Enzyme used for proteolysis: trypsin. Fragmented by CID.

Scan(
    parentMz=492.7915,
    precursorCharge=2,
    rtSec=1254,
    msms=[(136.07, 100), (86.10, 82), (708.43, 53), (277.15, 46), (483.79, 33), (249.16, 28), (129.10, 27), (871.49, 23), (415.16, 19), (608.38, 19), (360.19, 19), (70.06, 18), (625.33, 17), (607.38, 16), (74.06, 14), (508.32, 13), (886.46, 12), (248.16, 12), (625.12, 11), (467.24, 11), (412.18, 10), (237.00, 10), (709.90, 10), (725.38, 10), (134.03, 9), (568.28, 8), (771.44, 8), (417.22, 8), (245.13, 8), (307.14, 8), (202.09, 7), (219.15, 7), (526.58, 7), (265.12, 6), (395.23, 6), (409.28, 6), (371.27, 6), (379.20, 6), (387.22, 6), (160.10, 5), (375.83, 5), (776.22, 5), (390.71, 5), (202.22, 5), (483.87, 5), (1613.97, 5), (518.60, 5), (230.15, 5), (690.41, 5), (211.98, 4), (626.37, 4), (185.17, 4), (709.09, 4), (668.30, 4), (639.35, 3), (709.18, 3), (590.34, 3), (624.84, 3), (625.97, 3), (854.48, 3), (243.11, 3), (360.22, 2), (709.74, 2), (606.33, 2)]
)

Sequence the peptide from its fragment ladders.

Precursor (2+) at m/z 492.7915: neutral mass 983.568 Da.

y-ion ladder, read starting at the C-terminus, from H2O plus a proton (19.018):
y2 248.16: +229.14 = possibly K + T
y3 395.23: +147.07 = F
y4 508.32: +113.09 = L/I
y5 607.38: +99.06 = V
y6 708.43: +101.05 = T
y7 871.49: +163.06 = Y
Last y ion to whole peptide (MH+): 113.09 = L/I

That gives LYTVLF(229.14 Da); these steps do not settle the rest. Leu and Ile weigh the same, so both are written L.

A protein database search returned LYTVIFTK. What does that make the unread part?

229.14 Da is TK, whose residues add up to 229.143.
Peptide mass: 983.569 Da (calculated).

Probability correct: 0.99
Assigned peaks: immonium T = 74.06 | immonium L/I = 86.10 | y1-H2O = 129.10 | immonium Y = 136.07 | y2-H2O = 230.15 | y2 = 248.16 | a2 = 249.16 | b2 = 277.15 | b3-H2O = 360.19 | y3 = 395.23 | p-H2O++ = 483.79 | y4 = 508.32 | y5 = 607.38 | y6-H2O = 690.41 | y6 = 708.43 | y7 = 871.49